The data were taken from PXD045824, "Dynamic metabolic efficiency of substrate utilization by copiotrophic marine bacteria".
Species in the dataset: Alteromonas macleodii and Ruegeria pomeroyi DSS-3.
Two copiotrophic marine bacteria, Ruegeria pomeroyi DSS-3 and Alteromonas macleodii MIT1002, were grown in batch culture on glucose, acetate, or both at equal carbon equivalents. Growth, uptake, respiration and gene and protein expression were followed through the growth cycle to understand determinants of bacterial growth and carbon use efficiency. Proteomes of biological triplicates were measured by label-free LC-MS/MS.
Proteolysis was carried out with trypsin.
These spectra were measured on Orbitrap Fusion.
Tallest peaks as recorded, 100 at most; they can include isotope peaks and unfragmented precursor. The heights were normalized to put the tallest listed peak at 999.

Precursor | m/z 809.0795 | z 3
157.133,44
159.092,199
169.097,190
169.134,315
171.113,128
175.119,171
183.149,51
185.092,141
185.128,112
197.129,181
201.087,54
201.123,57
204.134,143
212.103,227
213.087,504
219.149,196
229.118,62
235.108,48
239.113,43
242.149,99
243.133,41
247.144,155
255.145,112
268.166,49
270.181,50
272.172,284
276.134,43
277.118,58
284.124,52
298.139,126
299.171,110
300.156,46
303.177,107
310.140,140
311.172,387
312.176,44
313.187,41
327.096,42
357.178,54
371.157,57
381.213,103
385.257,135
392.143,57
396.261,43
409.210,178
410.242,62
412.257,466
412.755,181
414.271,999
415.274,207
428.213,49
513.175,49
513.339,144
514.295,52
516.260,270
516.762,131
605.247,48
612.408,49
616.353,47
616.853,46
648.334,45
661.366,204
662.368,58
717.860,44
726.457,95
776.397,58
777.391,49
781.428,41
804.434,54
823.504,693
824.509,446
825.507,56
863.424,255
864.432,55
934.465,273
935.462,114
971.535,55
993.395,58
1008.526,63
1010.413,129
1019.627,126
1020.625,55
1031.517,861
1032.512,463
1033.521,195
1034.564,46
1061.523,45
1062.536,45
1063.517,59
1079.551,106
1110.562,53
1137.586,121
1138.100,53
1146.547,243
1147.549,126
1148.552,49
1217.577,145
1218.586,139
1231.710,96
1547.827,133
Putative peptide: LDNFDFEELAPDPVPNVVPLGK - 99%
Mods: none
Precursor error: -1.9 ppm
Cleavages seen: 10 of 21
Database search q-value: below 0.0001
From protein: DNA recombination protein RmuC homolog (SPO3361, Q5LN51)
Location: 388-409
Precursor neutral mass: 2424.217 Da
Order not shown by the fragments: L1-D2, N3-E8, L9-A10, P11-D12, P13-V14, P19-L20, G21-K22
Labelled peaks: 204.134 y2; 414.271 y4; 513.339 y5; 612.408 y6; 726.457 y7; 823.504 y8; 412.257 y8++; 1019.627 y10; 1231.710 y12; 616.353 y12++; 229.118 b2; 1010.413 b8; 396.261 y4-H2O; 993.395 b8-NH3; 201.123 a2; 268.166 internal PLG; 284.124 internal APD; 310.140 internal PDP; 311.172 internal VPN; 313.187 internal NVV; 392.143 internal DFE; 409.210 internal PDPV; 410.242 internal VPNV; 312.176 internal VPN M+1; 412.755 y8++ M+1; 415.274 y4 M+1; 616.853 y12++ M+1; 824.509 y8 M+1; 825.507 y8 M+2; 1020.625 y10 M+1